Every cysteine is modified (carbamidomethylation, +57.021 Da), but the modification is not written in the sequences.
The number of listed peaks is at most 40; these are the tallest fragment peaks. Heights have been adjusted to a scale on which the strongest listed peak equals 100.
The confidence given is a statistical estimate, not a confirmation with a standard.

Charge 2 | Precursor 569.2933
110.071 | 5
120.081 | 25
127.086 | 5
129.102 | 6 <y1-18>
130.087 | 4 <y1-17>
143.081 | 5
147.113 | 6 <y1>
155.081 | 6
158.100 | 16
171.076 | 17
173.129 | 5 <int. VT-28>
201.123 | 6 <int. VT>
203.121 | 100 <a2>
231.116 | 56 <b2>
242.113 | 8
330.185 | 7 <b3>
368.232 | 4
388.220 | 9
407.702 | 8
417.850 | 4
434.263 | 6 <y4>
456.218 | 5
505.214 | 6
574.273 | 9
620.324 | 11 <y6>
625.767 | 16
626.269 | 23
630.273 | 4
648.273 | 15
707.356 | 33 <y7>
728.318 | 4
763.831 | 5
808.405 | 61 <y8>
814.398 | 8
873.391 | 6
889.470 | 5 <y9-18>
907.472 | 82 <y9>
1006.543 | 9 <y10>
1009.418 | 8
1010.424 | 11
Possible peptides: {"MVVTSGESSIK": "99%"}
Chemical formula: C47H84N12O18S; Bonds covered: 7 of 10; Precursor neutral mass: 1136.572 Da

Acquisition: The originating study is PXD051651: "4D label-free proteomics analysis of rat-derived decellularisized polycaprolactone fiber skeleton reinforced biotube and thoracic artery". The analysed material came from Rattus norvegicus. Recorded for this sample: material: decellularized polycaprolactone fiber reinforced biotube. Protease: trypsin. Peptides were fragmented with HCD and the spectra were recorded on Orbitrap Fusion.